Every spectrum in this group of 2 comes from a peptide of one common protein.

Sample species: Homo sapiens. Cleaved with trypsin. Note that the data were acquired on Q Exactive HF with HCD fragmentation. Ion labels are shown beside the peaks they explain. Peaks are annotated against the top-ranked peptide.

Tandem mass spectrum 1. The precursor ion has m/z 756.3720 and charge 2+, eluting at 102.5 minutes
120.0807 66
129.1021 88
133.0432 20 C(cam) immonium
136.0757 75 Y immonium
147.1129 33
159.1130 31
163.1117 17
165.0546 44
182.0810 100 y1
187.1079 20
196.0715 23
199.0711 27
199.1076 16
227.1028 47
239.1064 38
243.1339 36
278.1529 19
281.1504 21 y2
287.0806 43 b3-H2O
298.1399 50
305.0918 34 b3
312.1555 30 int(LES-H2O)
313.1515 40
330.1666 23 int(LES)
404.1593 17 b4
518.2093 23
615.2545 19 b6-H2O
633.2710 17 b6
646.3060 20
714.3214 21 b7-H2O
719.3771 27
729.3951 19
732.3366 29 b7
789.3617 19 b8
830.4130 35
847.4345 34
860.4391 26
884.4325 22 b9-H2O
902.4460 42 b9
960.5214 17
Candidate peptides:
1) GSC(cam)VTQVGLLESVY [very strong]

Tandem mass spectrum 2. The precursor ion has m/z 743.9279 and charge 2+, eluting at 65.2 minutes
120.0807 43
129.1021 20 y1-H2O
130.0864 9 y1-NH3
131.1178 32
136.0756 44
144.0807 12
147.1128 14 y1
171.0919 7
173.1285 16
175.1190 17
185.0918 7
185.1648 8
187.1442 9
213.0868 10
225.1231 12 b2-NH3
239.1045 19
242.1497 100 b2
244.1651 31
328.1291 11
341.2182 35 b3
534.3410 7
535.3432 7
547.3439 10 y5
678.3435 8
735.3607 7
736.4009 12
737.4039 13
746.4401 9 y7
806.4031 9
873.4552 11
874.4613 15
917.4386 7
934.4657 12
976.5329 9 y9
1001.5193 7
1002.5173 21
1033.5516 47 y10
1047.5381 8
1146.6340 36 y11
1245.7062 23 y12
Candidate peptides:
1) LQVLGTEAQSSLLK [very strong]

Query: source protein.
DNA-dependent protein kinase catalytic subunit (PRKDC, P78527).